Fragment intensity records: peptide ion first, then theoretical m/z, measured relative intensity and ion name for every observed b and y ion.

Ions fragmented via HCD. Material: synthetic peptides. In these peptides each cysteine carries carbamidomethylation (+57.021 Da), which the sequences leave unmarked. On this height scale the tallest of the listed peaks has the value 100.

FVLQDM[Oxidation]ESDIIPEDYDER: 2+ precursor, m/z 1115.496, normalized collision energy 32
175.119   5 (y(1)+)
247.144   12 (b(2)+)
304.162   18 (y(2)+)
360.228   3 (b(3)+)
419.188   2 (y(3)+)
488.287   2 (b(4)+)
582.252   11 (y(4)+)
603.314   2 (b(5)+)
697.279   5 (y(5)+)
826.321   2 (y(6)+)
879.392   2 (b(7)+)
923.374   100 (y(7)+)
1036.458   16 (y(8)+)
1081.451   5 (b(9)+)
1149.542   7 (y(9)+)
1194.535   3 (b(10)+)
1264.569   5 (y(10)+)
1351.601   8 (y(11)+)
1480.644   4 (y(12)+)
1627.679   2 (y(13)+)
1742.706   2 (y(14)+)

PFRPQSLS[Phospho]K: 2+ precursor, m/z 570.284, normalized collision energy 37
147.113   22 (y(1)+)
245.128   24 (b(2)+)
313.674   14 (b(5)++)
357.190   36 (b(6)++)
401.230   100 (b(3)+)
413.732   6 (b(7)++)
498.282   12 (b(4)+)
626.341   73 (b(5)+)
713.373   87 (b(6)+)
826.457   41 (b(7)+)

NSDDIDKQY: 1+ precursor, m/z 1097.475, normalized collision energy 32
202.082   24 (b(2)+)
310.140   17 (y(2)+)
432.136   100 (b(4)+)
438.235   29 (y(3)+)
545.220   22 (b(5)+)
553.262   27 (y(4)+)
660.247   21 (b(6)+)
781.373   8 (y(6)+)
788.342   17 (b(7)+)
916.401   61 (b(8)+)

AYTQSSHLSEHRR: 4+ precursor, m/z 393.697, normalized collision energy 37
166.114   1 (y(2)++)
175.119   100 (y(1)+)
234.643   47 (y(3)++)
235.108   12 (b(2)+)
299.164   2 (y(4)++)
312.170   17 (y(7)+++)
331.220   3 (y(2)+)
341.181   2 (y(8)+++)
342.680   26 (y(5)++)
399.222   55 (y(6)++)
467.752   34 (y(7)++)
468.279   21 (y(3)+)
511.268   37 (y(8)++)
554.784   96 (y(9)++)
597.322   2 (y(4)+)
618.813   19 (y(10)++)
669.337   14 (y(11)++)
684.354   16 (y(5)+)
797.438   8 (y(6)+)

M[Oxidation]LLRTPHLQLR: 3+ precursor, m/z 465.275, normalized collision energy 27
175.119   8 (y(1)+)
261.127   7 (b(2)+)
265.176   3 (y(4)++)
265.660   2 (b(4)++)
288.203   6 (y(2)+)
316.183   5 (b(5)++)
333.706   5 (y(5)++)
364.710   6 (b(6)++)
374.211   4 (b(3)+)
382.232   11 (y(6)++)
416.262   38 (y(3)+)
432.756   3 (y(7)++)
433.239   44 (b(7)++)
489.781   6 (b(8)++)
510.807   16 (y(8)++)
529.346   67 (y(4)+)
553.811   8 (b(9)++)
567.349   100 (y(9)++)
610.353   2 (b(10)++)
623.891   34 (y(10)++)
631.360   11 (b(5)+)
666.405   13 (y(5)+)
728.412   2 (b(6)+)
763.457   4 (y(6)+)
864.505   2 (y(7)+)
865.471   5 (b(7)+)

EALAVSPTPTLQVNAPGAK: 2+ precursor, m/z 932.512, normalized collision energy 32
147.113   3 (y(1)+)
201.087   48 (b(2)+)
218.150   3 (y(2)+)
275.171   4 (y(3)+)
314.171   73 (b(3)+)
372.224   57 (y(4)+)
385.208   64 (b(4)+)
443.261   17 (y(5)+)
484.277   14 (b(5)+)
548.311   31 (y(11)++)
557.304   31 (y(6)+)
571.309   7 (b(6)+)
598.835   4 (y(12)++)
647.362   7 (y(13)++)
656.373   24 (y(7)+)
690.878   14 (y(14)++)
769.409   2 (b(8)+)
784.431   21 (y(8)+)
897.515   11 (y(9)+)
967.509   2 (b(10)+)
998.563   4 (y(10)+)
1095.616   66 (y(11)+)
1196.663   14 (y(12)+)
1293.716   100 (y(13)+)
1380.748   90 (y(14)+)
1479.817   19 (y(15)+)
1550.854   5 (y(16)+)

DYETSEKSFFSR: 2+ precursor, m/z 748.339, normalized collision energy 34
175.119   97 (y(1)+)
262.151   21 (y(2)+)
279.098   100 (b(2)+)
386.211   9 (y(6)++)
408.140   42 (b(3)+)
409.219   17 (y(3)+)
494.248   22 (y(8)++)
509.188   11 (b(4)+)
544.772   69 (y(9)++)
556.288   27 (y(4)+)
609.293   25 (y(10)++)
643.320   89 (y(5)+)
690.825   33 (y(11)++)
771.415   75 (y(6)+)
900.457   46 (y(7)+)
987.489   85 (y(8)+)
1088.537   83 (y(9)+)
1217.580   38 (y(10)+)